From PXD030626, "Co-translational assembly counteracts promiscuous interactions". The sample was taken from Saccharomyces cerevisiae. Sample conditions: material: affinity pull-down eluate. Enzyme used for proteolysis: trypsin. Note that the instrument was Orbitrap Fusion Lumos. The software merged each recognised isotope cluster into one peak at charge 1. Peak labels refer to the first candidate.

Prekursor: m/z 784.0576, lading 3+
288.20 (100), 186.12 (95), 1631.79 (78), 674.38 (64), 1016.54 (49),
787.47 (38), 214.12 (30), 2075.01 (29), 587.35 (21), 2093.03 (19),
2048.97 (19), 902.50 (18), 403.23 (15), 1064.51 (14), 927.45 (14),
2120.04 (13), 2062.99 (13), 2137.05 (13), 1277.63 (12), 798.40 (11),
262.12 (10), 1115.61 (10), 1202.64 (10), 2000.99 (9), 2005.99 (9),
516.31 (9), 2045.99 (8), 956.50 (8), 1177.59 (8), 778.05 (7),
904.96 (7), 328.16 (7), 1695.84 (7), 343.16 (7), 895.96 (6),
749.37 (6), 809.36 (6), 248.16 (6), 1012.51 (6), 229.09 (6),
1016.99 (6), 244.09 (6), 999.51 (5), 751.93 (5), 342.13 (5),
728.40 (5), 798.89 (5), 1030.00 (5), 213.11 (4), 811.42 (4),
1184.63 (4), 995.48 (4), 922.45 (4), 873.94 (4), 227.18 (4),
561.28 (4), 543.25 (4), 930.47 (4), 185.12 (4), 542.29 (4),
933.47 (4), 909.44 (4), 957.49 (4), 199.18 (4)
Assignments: none
Leading candidate: no reliable match
Measured neutral mass: 2349.151 Da